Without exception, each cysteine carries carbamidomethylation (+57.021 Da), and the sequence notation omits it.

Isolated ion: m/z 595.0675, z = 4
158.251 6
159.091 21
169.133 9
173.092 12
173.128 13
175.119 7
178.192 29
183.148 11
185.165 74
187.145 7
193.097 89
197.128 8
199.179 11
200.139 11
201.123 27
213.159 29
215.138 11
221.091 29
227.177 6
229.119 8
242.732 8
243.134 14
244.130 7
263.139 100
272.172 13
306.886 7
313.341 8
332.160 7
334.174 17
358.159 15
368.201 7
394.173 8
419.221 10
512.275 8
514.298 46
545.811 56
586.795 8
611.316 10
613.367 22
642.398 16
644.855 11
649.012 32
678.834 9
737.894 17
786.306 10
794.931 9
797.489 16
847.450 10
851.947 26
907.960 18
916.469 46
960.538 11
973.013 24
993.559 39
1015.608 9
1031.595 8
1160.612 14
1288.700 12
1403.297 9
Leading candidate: GYIVIEDLWKENFQKPGNVK
P(correct): 0.99
PTMs: none
Theoretical neutral mass: 2376.2478 Da
Precursor mass error: -2.9 ppm
Matched intensity: 39%
Backbone bonds with an ion: 10 of 19
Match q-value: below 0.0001
Residues whose order the peaks leave open: G1-Y2, D7-L8, E11-Q14, P16-K20
Matched peaks: 514.30: y5+ | 642.40: y6+ +K | 1160.61: y10+ | 1288.70: y11+ +K | 644.86: y11++ | 737.89: y12++ +W | 851.95: y14++ +DL | 916.47: y15++ +E | 611.32: y15+++ | 973.01: y16++ +I | 649.01: y16+++ | 221.09: b2+ +GY | 334.17: b3+ +I | 907.96: y15-NH3++ | 193.10: a2+ | 358.16: IED internal | 159.09: Imm-W

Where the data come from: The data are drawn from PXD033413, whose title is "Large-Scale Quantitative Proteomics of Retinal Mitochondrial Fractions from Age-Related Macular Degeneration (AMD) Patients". Organism: Homo sapiens. The sample: material: retinal pigment epithelium, organelle-enriched fraction; clinical group: early AMD (Minnesota Grading System stage 2). The sample was digested using trypsin. The measurements were made on Orbitrap Fusion Lumos.